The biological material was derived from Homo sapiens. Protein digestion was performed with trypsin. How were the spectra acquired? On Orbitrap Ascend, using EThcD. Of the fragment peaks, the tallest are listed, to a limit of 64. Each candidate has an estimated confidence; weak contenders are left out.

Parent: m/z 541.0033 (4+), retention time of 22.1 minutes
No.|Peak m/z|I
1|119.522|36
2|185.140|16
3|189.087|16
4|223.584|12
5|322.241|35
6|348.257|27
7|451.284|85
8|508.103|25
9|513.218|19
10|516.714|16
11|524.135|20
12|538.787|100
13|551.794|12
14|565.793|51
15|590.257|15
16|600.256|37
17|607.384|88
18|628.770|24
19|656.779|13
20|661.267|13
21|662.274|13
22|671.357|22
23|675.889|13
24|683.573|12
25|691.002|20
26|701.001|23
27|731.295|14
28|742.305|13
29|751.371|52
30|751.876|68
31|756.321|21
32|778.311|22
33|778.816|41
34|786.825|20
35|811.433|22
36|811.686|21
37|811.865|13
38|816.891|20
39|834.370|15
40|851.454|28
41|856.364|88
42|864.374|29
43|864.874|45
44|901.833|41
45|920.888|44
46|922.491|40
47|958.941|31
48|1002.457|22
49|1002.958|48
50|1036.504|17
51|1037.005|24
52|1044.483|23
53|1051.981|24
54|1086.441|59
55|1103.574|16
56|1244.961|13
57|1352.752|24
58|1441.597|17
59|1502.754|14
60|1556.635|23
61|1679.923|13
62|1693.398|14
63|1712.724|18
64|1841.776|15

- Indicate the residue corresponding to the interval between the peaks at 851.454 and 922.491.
  Taking the difference yields 71.037, in agreement with alanine (A), residue mass 71.037.

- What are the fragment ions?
  600.26 is y10^2, 628.77 is y11^2 +G, 864.37 is y15^2, 661.27 is z5, 1086.44 is z9, 778.31 is z14^2, 856.36 is z15^2 +R, 565.79 is b8^2, 451.28 is c1 +[TMTpro]-E, 607.38 is c2 +R, 851.45 is c4 +DE, 922.49 is c5 +A, 538.79 is c7^2 +GP, 671.36 is c10^2 +APP, 751.37 is c11^2 +C[Carbamidomethyl], 816.89 is c12^2 +M, 958.94 is c14^2 +M[Oxidation]H, 1002.46 is c15^2 +S, 662.27 is z5+1, 1441.60 is z13+1, 1556.64 is z14+1, 1712.72 is z15+1, 751.88 is c11^2 isotope, 864.87 is y15^2 isotope, 1002.96 is c15^2 isotope

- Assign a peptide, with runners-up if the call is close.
  [TMTpro]-ERDEAGPAPPC[Carbamidomethyl]MM[Oxidation]HSR (0.95)

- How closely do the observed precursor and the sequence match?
  Theoretical m/z 541.0032; mass error +0.3 ppm.

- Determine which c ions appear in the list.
  c1, c2, c4, c5, c7, c10, c11, c12, c14 and c15.

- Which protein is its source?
  Tubulointerstitial nephritis antigen-like (TINAGL1, Q9GZM7), residues 299 to 314.

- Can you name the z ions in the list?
  z5, z9, z14 and z15.